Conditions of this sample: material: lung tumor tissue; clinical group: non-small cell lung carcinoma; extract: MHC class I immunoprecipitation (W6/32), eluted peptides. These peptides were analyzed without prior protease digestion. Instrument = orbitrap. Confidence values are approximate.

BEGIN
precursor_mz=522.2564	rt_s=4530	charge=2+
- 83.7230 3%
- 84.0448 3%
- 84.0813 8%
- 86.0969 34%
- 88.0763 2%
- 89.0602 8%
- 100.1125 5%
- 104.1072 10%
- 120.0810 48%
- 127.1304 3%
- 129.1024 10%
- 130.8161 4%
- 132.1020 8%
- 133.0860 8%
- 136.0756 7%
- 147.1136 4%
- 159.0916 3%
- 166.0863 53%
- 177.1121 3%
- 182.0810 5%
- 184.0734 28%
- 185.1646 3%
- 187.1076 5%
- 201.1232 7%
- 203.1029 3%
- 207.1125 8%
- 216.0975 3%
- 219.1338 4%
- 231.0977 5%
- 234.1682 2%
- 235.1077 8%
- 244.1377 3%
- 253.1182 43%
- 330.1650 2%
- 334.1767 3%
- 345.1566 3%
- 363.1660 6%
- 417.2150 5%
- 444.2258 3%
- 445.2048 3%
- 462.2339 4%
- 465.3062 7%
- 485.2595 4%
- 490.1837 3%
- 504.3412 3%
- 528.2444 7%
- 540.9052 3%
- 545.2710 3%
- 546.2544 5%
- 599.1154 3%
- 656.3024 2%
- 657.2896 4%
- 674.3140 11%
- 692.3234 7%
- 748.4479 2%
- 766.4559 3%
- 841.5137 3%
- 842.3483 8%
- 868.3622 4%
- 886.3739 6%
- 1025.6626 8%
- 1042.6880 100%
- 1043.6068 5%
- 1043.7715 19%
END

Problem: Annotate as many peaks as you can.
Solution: 166.0863 = y1 +F | 253.1182 = y2 +S | 216.0975 = b2 +QS | 363.1660 = b3 +F | 462.2339 = b4 +V | 692.3234 = b6 +TE | 235.1077 = y2-H2O | 334.1767 = y3-H2O | 345.1566 = b3-H2O | 444.2258 = b4-H2O | 445.2048 = b4-NH3 | 545.2710 = b5-H2O | 546.2544 = b5-NH3 | 674.3140 = b6-H2O | 330.1650 = VTE internal | 84.0448 = imm. E-H2O | 120.0810 = imm. F

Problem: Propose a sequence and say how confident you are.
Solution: QSFVTEVSF
Confidence: 99%

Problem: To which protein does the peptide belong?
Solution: Protein salvador homolog 1 (SAV1, Q9H4B6), residues 114 to 122.

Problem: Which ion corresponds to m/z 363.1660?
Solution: You are looking at b3 at m/z 363.1660, which corresponds to the first 3 residues (QSF), charge 1+.

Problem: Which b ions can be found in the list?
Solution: b2, b3, b4 and b6.